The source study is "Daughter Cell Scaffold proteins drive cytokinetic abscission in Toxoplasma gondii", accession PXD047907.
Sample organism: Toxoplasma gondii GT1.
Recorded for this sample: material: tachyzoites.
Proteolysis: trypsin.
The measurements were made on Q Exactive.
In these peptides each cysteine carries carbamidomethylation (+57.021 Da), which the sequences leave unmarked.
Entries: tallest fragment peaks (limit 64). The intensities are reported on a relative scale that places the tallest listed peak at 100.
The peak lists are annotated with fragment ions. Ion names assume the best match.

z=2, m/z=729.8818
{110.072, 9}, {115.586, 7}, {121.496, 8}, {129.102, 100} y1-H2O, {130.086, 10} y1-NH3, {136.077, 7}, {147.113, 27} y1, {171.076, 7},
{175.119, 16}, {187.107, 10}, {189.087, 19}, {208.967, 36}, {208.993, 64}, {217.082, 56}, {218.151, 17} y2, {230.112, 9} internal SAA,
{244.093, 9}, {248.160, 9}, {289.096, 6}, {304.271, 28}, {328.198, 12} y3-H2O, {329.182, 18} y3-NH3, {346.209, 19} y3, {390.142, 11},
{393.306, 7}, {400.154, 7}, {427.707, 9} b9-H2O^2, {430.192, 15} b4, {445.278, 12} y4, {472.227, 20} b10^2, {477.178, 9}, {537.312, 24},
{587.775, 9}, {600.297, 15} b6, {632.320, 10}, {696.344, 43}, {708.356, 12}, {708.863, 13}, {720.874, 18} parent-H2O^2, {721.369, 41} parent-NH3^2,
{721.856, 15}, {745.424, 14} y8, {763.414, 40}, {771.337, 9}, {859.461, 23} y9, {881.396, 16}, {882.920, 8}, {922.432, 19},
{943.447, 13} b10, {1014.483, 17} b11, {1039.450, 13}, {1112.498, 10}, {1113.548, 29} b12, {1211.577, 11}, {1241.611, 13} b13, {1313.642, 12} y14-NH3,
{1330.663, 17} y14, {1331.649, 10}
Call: KGEDAVNSAAAVQAK [0.99]
Formula: C60H103N19O23
Precursor error: +1.1 ppm
Bond coverage: 9 of 14
Protein match: Ribosomal L1p/L10e family protein (TGGT1_314750, S7W1C1)